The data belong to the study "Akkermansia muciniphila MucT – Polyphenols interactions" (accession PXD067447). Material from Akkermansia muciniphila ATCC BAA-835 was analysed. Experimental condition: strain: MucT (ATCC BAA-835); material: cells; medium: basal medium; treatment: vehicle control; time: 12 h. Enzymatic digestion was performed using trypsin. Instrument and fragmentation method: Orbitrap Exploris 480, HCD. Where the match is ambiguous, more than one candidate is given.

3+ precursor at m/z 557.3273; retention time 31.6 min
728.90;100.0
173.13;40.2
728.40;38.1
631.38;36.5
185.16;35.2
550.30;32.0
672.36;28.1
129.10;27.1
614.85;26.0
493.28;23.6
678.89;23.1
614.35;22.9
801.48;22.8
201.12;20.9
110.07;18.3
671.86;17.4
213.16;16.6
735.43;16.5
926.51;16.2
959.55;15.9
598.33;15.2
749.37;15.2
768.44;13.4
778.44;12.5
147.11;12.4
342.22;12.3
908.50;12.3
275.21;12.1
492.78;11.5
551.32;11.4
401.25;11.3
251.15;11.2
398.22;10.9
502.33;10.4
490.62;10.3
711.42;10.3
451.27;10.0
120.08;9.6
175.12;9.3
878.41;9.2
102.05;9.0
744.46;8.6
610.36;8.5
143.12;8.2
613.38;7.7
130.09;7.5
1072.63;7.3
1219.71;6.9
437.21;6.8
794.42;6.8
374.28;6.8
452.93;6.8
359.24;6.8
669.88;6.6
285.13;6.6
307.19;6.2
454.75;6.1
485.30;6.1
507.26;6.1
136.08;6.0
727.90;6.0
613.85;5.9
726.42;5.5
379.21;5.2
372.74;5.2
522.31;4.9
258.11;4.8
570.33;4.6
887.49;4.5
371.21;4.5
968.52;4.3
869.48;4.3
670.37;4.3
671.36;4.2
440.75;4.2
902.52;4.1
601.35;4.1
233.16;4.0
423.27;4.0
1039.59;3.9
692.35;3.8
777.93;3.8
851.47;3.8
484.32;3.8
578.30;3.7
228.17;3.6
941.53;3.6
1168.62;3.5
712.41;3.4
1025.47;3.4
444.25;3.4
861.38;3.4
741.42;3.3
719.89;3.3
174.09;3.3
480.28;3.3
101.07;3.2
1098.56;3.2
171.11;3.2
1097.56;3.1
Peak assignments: 147.11 [y(1)], 275.21 [y(2)], 374.28 [y(3)], 502.33 [y(4)], 631.38 [y(5)], 744.46 [y(6)], 372.74 [y(6)(2+)], 801.48 [y(7)], 401.25 [y(7)(2+)], 902.52 [y(8)], 959.55 [y(9)], 480.28 [y(9)(2+)], 1072.63 [y(10)], 1219.71 [y(11)], 610.36 [y(11)(2+)], 678.89 [y(12)(2+)], 452.93 [y(12)(3+)], 735.43 [y(13)(2+)], 490.62 [y(13)(3+)], 201.12 [b(2)], 451.27 [b(4)], 598.33 [b(5)], 711.42 [b(6)], 768.44 [b(7)], 869.48 [b(8)], 926.51 [b(9)], 1039.59 [b(10)], 1168.62 [b(11)], 129.10 [y(1)-H2O], 130.09 [y(1)-NH3], 484.32 [y(4)-H2O], 485.30 [y(4)-NH3], 613.38 [y(5)-H2O], 614.35 [y(5)-NH3], 307.19 [y(5)-H2O(2+)], 941.53 [y(9)-H2O], 601.35 [y(11)-H2O(2+)], 669.88 [y(12)-H2O(2+)], 670.37 [y(12)-NH3(2+)], 726.42 [y(13)-H2O(2+)], 851.47 [b(8)-H2O], 908.50 [b(9)-H2O], 454.75 [b(9)-H2O(2+)], 173.13 [a(2)], 423.27 [a(4)], 551.32 [precursor-H2O(3+)], 143.12 [LG-CO internal], 171.11 [LG internal], 228.17 [VK internal], 251.15 [LH internal], 258.11 [EQ internal], 285.13 [HF internal], 398.22 [LHF internal], 101.07 [immonium Q], 102.05 [immonium E], 110.07 [immonium H], 120.08 [immonium F]
Shortlist:
1. SLLHFLGTGLEQVKK - firm, 99%
Molecular formula: C77H128N20O21 | Monoisotopic mass: 1668.9563 Da | Error: +2.3 ppm | Explained intensity: 54% | Bonds covered: 13 of 14 | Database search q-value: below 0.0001 | From protein: site-specific DNA-methyltransferase (adenine-specific) (Amuc_1905, B2UNK3) | Residues: 21-35 | Measured neutral mass: 1668.960 Da | Stretches of unproven order: S1-L2